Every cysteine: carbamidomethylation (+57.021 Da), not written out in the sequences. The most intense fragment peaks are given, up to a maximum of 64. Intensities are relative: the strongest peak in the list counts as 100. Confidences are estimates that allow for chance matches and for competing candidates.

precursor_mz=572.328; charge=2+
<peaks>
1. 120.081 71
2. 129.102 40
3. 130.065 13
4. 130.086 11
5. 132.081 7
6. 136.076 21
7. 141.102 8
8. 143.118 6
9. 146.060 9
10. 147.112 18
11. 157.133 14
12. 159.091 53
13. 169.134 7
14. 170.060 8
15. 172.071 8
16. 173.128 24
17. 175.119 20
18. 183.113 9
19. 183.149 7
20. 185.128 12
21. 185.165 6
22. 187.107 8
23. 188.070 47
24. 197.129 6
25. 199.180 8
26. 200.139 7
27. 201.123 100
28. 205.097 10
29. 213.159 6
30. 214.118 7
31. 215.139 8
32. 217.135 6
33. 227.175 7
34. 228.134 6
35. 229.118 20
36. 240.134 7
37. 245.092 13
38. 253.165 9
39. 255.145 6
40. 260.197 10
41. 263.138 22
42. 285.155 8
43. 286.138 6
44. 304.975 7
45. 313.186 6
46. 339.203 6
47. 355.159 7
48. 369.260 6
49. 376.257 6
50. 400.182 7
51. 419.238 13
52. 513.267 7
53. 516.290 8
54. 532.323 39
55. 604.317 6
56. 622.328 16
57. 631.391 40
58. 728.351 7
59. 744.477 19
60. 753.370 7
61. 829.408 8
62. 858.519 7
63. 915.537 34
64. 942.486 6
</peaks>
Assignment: DLGNLVLRPF, high, 99%
PTMs: none
Calculated mass: 1142.6448 Da
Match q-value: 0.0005
Protein: Tetratricopeptide repeat protein 1 (Ttc1, Q91Z38)
Protein positions: 253-262
Protein's organism: Mus musculus
Peptide ends: one end was not made by the enzyme
Fragment annotation:
263.138  y2
419.238  y3
532.323  y4
631.391  y5
744.477  y6
858.519  y7
915.537  y8
229.118  b2
286.138  b3
400.182  b4
513.267  b5
201.123  a2
172.071  int(GN)
185.165  int(LV-CO)
200.139  int(NL-CO)
213.159  int(LV)
228.134  int(NL)
285.155  int(LGN)
369.260  int(VLR)
120.081  Imm-F

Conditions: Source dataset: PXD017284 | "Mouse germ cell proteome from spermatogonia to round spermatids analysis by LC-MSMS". The sample derives from Mus musculus. The sample: material: male germ cells; fraction: fraction 5. The protease used was trypsin. The instrument in this experiment was Q Exactive HF; ions were fragmented by HCD.